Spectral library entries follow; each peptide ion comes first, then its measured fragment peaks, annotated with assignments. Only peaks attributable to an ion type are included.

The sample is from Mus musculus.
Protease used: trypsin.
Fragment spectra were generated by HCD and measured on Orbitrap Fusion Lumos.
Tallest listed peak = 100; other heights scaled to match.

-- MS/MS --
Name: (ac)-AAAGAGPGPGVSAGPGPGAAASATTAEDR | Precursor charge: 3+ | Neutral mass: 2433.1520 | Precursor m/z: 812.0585
Ion m/z      INTENSITY    annotation
--------------------------------------
185.092      21           b2
256.129      38           b3
313.150      100          b4
384.188      39           b5
441.210      23           b6
609.291      24           y13++
686.330      31           y15++
692.320      18           y6
714.846      15           y16++
763.360      19           y7
850.390      29           y8
920.442      20           y21++
921.429      36           y9
992.464      36           y10
997.483      39           y23++
997.983      73           y23++ isotope
1025.995     39           y24++
1217.580     26           b16
1428.670     14           y16
1586.730     12           y18
How sure: 99%

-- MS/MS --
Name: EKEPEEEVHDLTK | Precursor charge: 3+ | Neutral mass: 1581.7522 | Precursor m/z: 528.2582
Ion m/z      INTENSITY    annotation
--------------------------------------
110.072      19           imm H
129.103      59           y1-H2O
130.087      11           y1-NH3
147.113      18           y1
227.103      11           int(EP)
240.135      46           b2-H2O
248.161      10           y2
307.170      13           y5++
356.704      11           y6++
361.245      11           y3
369.178      32           b3-H2O
387.188      20           b3
476.272      15           y4
522.258      89           precursor-H2O+++
598.794      100          y10++
602.760      11           b10-H2O++
613.331      31           y5
654.310      51           y11-H2O++
712.400      14           y6
841.442      15           y7
970.482      16           y8
1099.526     11           y9
How sure: 99%